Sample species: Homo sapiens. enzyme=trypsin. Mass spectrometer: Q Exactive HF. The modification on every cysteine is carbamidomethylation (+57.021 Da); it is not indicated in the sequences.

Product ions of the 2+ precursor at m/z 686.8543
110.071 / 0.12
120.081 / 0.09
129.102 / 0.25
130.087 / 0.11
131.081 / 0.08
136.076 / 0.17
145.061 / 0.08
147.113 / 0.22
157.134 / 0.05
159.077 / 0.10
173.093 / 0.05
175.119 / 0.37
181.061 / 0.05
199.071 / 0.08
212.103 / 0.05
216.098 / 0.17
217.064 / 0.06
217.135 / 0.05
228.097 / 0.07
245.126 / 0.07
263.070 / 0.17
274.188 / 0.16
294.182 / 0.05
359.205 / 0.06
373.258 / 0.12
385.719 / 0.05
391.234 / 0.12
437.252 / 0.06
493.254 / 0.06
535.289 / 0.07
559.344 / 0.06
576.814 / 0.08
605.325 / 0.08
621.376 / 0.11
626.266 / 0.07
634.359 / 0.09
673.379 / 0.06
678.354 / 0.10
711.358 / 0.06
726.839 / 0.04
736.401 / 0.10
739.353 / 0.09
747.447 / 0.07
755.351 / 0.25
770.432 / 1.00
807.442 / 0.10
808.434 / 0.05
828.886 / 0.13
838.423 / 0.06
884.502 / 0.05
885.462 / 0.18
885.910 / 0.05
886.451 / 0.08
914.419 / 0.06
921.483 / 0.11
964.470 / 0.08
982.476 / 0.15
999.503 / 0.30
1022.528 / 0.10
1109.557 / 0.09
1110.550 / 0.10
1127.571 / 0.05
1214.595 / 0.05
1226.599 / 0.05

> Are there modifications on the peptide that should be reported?
Negative.

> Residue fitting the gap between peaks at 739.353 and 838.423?
Observed 99.070, residue mass 99.068, matched to valine (V).

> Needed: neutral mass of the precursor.
Computed: 1371.694 Da. Method: (m/z − 1.00728) × 2.

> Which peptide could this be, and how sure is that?
1. YGGPNHIVGSPFK (prob. 99%)

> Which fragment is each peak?
y(1) at 147.113; y(2) at 294.182; y(3) at 391.234; y(5) at 535.289; y(6) at 634.359; y(7) at 747.447; y(8) at 884.502; y(11)++ at 576.814; y(12)++ at 605.325; b(6) at 626.266; b(7) at 739.353; b(8) at 838.423; b(10) at 982.476; b(12) at 1226.599; y(1)-H2O at 129.102; y(1)-NH3 at 130.087; b(10)-H2O at 964.470; a(7) at 711.358; int GGP at 212.103; imm(H) at 110.071; imm(F) at 120.081; imm(Y) at 136.076

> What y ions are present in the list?
y1, y2, y3, y5, y6, y7, y8, y11 and y12.